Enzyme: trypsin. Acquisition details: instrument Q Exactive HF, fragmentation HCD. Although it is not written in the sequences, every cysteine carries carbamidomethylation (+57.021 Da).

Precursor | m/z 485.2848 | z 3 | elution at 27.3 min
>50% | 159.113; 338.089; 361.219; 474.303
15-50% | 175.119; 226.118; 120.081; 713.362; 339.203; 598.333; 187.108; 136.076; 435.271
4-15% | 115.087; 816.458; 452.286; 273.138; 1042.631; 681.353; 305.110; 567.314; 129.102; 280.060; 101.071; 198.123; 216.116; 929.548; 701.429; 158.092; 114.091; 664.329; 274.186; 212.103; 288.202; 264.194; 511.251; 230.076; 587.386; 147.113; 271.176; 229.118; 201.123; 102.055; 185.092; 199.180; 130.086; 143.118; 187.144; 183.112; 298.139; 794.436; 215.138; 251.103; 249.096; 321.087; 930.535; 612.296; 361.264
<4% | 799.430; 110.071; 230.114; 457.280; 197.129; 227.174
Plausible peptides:
1) SVPQLIDNLLSVR - secure, 99%
Modifications: none; Calculated mass: 1452.8300 Da; Precursor mass error: +1.7 ppm; Precursor neutral mass: 1452.833 Da
Matched peaks: 101.071 [imm(Q)]; 158.092 [y1-NH3+]; 159.113 [a2+]; 175.119 [y1+]; 183.112 [int(LS-H2O)]; 187.108 [b2+]; 197.129 [int(VP)]; 198.123 [int(PQ-CO)]; 199.180 [int(LI-CO)]; 201.123 [int(LS)]; 226.118 [int(PQ)]; 227.174 [int(LI)]; 229.118 [int(ID)]; 230.076 [int(DN)]; 274.186 [y2+]; 339.203 [int(PQL)]; 361.219 [y3+]; 452.286 [int(PQLI)]; 457.280 [y4-NH3+]; 474.303 [y4+]; 567.314 [int(PQLID)]; 587.386 [y5+]; 681.353 [int(PQLIDN)]; 701.429 [y6+]; 799.430 [y7-NH3+]; 816.458 [y7+]; 929.548 [y8+]; 1042.631 [y9+]